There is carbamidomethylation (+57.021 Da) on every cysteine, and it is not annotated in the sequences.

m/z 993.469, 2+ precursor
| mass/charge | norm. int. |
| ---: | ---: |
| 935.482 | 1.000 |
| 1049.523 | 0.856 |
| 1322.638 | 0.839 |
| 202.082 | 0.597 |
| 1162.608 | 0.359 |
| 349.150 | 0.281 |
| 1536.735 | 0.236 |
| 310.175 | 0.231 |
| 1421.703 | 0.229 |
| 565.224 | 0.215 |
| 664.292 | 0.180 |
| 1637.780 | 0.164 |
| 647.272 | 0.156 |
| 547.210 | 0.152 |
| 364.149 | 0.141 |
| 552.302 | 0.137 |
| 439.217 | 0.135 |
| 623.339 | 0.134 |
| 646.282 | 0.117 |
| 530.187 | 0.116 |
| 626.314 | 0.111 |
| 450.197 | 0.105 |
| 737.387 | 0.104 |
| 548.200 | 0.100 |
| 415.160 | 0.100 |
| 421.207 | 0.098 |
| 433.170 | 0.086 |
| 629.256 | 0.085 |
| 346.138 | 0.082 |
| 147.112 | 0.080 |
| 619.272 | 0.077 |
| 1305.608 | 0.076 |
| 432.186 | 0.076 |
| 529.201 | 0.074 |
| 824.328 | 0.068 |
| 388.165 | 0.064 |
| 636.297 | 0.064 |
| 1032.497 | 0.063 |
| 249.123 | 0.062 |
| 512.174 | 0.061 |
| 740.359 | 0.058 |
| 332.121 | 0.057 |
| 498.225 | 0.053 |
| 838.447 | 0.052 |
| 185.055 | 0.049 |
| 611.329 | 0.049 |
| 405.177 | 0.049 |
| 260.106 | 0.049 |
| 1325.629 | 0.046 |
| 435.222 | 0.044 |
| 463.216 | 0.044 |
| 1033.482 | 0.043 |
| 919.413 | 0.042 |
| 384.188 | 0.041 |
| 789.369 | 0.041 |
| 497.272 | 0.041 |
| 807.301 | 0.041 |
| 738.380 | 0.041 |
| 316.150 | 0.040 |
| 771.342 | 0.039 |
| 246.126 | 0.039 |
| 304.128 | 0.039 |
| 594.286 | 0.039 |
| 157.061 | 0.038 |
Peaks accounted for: y1+ 147.112; b2-NH3+ 185.055; b2+ 202.082; int(FT) 249.123; int(VC) 260.106; y2+ 310.175; int(TDV) 316.150; b3-NH3+ 332.121; int(FTD-H2O) 346.138; b3+ 349.150; int(FTD) 364.149; int(PTNA) 384.188; int(CIN) 388.165; y3-H2O+ 421.207; b4-H2O+ 432.186; b4-NH3+ 433.170; y3+ 439.217; b4+ 450.197; int(FTDV) 463.216; int(PTNAL) 497.272; b5-H2O+ 547.210; b5-NH3+ 548.200; y4+ 552.302; b5+ 565.224; y5+ 623.339; int(PTNALE) 626.314; a6+ 636.297; b6-H2O+ 646.282; b6-NH3+ 647.272; b6+ 664.292; y6+ 737.387; b7-NH3+ 807.301; b7+ 824.328; y8+ 935.482; y9-NH3+ 1032.497; y9+ 1049.523; y10+ 1162.608; y11-NH3+ 1305.608; y11+ 1322.638; y12+ 1421.703; y13+ 1536.735; y14+ 1637.780
Best candidate: SNFTDVCINPTNALEYK [0.99]
Formula: C86H132N22O30S
Monoisotopic mass: 1984.9200 Da
Matched intensity: 86%
Bonds covered: 14 of 16
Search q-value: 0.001
Precursor neutral mass: 1984.923 Da

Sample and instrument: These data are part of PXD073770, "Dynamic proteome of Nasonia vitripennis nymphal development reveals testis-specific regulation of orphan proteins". Species of origin: Nasonia vitripennis. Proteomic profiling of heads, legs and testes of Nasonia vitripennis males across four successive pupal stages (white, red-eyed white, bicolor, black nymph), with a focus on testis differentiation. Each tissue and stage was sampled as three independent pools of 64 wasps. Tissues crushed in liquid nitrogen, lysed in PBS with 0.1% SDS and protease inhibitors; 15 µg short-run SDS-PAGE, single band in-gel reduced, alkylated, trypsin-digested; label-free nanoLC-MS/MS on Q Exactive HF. Digest: trypsin. Source instrument: Q Exactive HF.